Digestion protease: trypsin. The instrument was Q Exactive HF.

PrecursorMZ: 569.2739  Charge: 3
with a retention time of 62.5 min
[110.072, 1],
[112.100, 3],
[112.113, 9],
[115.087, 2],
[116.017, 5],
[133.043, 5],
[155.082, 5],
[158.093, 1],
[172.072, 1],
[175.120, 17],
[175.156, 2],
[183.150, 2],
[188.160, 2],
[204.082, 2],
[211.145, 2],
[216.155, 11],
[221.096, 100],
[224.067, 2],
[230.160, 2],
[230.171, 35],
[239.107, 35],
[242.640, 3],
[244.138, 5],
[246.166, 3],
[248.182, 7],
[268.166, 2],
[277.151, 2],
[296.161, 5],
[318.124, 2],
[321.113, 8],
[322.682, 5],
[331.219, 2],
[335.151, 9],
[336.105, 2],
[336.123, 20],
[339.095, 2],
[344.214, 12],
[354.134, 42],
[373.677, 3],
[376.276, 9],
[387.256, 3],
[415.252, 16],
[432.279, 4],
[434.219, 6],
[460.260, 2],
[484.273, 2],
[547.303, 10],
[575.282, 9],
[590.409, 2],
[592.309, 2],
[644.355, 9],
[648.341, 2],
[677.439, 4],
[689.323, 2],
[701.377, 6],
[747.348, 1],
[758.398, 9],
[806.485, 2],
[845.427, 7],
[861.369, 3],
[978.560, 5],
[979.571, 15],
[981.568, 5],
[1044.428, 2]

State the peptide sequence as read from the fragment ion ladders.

Charge 3+ and m/z 569.2739 put the neutral mass of the precursor at 1704.800 Da.

y ions, from the C-terminus, starting at water plus a proton (19.018):
y1 175.120: +156.102 = R
y2 335.151: +160.031 = C(+57.02)
y3 434.219: +99.068 = V
y4 547.303: +113.084 = L/I
y5 644.355: +97.052 = P
y6 701.377: +57.022 = G
y7 758.398: +57.021 = G
y8 845.427: +87.029 = S
From the last y ion to the whole peptide (MH+): 860.38 = unidentified residues

Start at 1.007 (a proton) and follow the b series from the N-terminus:
b1 344.214: +343.207 = N with the terminal +229.16
b2 415.252: +71.038 = A
b3 575.282: +160.030 = C(+57.02)
b4 689.323: +114.041 = N
b6 861.369: +172.046 = a gap, perhaps D + G

These steps get as far as [TMT6plex]-NAC[Carbamidomethyl]N<gap 172.046>SGGPLVC[Carbamidomethyl]R, leaving the gaps open. Leu and Ile weigh the same, so both are written L.

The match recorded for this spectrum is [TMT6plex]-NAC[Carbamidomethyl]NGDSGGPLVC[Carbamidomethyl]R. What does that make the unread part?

172.046 = GD (calculated 172.048)
Total: 1704.787 Da calculated, 1704.800 Da from the precursor.

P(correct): 99%
Fragment ions: 133.04 imm C(cam), 158.09 y1-NH3, 175.12 y1, 230.17 cleaved tag, 268.17 internal GPL, 318.12 y2-NH3, 322.68 y5++, 335.15 y2, 344.21 b1, 387.26 a2, 415.25 b2, 434.22 y3, 547.30 y4, 575.28 b3, 644.36 y5, 689.32 b4, 701.38 y6, 758.40 y7, 845.43 y8, 861.37 b6, 1044.43 b9-H2O